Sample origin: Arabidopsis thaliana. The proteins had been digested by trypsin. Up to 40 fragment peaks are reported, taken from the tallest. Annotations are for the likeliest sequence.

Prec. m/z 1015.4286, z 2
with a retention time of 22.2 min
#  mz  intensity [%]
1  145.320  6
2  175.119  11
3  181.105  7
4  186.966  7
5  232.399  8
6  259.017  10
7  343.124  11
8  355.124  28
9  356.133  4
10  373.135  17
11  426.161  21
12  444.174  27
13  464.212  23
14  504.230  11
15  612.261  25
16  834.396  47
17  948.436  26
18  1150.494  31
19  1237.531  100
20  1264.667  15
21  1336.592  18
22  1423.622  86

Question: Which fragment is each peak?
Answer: y1 +R (175.119), y4 +SSD (464.212), y8 (834.396), y9 +N (948.436), y11 +SD (1150.494), y12 +S (1237.531), y13 +V (1336.592), y14 +S (1423.622), b3 +EDQ (373.135), b4 +A (444.174), b3-H2O (355.124), b4-H2O (426.161)

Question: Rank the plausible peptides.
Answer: EDQAYSVSSDNPSSVSSDR
Certainty: 99%
Competing matches: none in contention